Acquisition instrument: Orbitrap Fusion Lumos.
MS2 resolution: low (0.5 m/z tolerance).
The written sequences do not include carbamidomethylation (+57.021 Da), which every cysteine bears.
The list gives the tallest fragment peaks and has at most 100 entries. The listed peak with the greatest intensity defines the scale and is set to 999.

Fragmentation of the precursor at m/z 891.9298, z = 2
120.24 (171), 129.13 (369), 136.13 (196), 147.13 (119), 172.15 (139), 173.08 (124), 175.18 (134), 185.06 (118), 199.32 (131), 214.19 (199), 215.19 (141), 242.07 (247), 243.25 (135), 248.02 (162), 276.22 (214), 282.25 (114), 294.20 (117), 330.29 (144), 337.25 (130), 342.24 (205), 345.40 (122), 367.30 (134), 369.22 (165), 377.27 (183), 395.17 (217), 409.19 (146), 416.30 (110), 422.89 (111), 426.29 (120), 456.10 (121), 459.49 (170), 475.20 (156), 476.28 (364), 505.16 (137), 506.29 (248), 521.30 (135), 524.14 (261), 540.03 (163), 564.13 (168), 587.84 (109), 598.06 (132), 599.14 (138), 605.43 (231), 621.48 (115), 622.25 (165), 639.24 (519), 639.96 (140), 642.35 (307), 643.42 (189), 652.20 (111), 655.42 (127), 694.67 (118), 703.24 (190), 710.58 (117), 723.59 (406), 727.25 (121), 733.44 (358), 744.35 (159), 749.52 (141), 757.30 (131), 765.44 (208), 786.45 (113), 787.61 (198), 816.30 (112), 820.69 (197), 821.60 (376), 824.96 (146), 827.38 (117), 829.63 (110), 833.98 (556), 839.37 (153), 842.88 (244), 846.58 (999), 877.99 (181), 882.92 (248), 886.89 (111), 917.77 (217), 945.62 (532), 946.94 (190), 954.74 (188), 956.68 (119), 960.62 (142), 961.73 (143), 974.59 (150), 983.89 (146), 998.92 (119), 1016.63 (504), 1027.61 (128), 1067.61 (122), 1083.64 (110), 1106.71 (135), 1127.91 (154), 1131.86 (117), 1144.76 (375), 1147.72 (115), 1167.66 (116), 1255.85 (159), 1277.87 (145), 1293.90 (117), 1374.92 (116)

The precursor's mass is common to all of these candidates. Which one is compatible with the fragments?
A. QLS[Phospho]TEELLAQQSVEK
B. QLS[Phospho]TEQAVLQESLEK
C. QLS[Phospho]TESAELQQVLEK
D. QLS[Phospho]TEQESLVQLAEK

(B)

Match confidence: 90%
Alternatives: QLST[Phospho]EQAVLQESLEK - 5%
Fragment matches for the first candidate:
129.13 y(1)-H2O
147.13 y(1)
214.19 a(2)
242.07 b(2)
276.22 y(2)
409.19 b(3)
476.28 y(4)
605.43 y(5)
622.25 b(5)-NH3
639.24 b(5)
733.44 y(6)
839.37 b(8)-H3PO4
846.58 y(7)
882.92 precursor-H2O^2
945.62 y(8)
1016.63 y(9)
1144.76 y(10)
1374.92 y(12)